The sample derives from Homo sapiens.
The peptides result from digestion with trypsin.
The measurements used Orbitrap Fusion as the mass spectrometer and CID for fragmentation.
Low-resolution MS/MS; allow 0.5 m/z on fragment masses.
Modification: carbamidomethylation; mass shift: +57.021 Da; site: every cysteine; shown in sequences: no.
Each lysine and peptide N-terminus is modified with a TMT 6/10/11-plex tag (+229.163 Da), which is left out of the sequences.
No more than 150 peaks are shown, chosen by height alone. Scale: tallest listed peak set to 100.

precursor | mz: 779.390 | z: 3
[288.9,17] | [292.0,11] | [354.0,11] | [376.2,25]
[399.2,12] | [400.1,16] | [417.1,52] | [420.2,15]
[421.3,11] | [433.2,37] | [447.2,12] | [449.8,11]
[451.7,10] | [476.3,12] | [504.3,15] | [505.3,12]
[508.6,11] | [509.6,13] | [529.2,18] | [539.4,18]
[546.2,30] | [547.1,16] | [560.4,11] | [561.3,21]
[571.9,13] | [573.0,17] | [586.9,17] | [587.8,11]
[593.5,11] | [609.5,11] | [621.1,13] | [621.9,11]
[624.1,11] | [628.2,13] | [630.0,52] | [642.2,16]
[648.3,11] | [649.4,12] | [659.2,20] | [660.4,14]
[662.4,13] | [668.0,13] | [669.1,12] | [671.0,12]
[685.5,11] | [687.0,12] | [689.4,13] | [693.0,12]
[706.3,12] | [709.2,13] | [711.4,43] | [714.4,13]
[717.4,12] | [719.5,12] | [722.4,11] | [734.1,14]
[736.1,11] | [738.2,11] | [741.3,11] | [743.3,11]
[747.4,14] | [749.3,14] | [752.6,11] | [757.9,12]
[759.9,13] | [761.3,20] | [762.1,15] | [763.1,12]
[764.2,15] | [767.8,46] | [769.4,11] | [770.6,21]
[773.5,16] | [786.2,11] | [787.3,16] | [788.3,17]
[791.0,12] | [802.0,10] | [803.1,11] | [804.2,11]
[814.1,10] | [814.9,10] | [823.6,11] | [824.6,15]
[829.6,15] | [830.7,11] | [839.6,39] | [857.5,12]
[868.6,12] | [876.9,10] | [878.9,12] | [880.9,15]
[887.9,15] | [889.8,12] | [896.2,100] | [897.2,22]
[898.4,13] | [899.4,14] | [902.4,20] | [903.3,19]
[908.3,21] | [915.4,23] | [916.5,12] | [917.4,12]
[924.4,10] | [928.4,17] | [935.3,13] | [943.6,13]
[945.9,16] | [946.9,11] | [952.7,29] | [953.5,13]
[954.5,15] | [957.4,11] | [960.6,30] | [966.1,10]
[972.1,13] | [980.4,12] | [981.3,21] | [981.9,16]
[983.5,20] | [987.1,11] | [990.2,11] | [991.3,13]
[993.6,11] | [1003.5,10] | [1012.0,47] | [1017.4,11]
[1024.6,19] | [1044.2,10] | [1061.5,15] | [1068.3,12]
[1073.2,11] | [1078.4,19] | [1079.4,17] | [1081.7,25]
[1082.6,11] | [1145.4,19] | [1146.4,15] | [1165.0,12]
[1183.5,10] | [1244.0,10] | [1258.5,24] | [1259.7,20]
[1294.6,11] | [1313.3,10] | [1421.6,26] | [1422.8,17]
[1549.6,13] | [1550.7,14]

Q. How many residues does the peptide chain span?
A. The peptide has 17 residues.

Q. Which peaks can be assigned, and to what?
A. 417.1 y3 +QNR, 546.2 y4 +E, 659.2 y5 +L, 787.3 y6 +Q, 915.4 y7 +Q, 1078.4 y8 +Y, 902.4 b6, 1017.4 b7 +D, 1145.4 b8 +Q, 1258.5 b9 +L, 630.0 b9^2, 1421.6 b10 +Y, 711.4 b10^2, 1549.6 b11 +Q, 839.6 b12^2 +Q, 960.6 b14^2 +LE, 1024.6 b15^2 +Q, 1081.7 b16^2 +N, 400.1 y3-17, 529.2 y4-17, 642.2 b4-18 or y5-17, 896.2 b13^2 or y14^2, 916.5 y7 isotope, 1146.4 b8 isotope, 1259.7 b9 isotope, 1422.8 b10 isotope, 1550.7 b11 isotope

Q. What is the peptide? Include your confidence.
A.
1) SIDDLEDQLYQQLEQNR: 99%

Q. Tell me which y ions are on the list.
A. y3, y4, y5, y6, y7 and y8.

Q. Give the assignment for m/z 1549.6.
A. m/z 1549.6: b11, the first 11 residues (SIDDLEDQLYQ), charge 1+.